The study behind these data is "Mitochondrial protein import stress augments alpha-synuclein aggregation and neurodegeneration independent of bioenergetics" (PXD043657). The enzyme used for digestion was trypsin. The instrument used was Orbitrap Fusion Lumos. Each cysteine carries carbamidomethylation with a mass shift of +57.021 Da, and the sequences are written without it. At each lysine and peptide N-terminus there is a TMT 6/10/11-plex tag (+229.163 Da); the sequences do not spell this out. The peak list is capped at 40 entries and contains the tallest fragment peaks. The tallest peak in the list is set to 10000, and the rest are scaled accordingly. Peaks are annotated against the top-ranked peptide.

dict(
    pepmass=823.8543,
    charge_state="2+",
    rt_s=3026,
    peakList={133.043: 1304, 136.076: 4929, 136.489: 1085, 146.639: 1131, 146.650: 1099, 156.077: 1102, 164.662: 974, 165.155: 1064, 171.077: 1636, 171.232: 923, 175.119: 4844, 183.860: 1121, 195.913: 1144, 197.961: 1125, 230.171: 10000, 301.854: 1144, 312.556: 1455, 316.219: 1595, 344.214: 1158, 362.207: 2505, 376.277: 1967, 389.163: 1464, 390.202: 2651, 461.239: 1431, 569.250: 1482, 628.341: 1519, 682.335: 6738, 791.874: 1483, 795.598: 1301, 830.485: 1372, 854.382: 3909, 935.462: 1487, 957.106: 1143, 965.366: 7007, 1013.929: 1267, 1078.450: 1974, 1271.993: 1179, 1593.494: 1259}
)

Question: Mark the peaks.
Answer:
230.17 → intact tag
965.37 → b7
682.34 → y5
136.08 → immonium Y
175.12 → y1
854.38 → y7
390.20 → b1
362.21 → a1
1078.45 → b8
569.25 → y4
389.16 → y3-NH3
461.24 → b2
133.04 → immonium C(cam)

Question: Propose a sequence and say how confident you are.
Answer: CAGCDGDLYCAR [confident]

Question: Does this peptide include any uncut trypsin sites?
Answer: No missed sites.

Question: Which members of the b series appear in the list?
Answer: b1, b2, b7 and b8.

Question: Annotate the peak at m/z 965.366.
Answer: For m/z 965.366, the assignment is b7: the first 7 residues (CAGCDGD), charge 1+.

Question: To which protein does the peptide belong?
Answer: Abscission/NoCut checkpoint regulator (Zfyve19, Q9DAZ9), residues 350 to 361.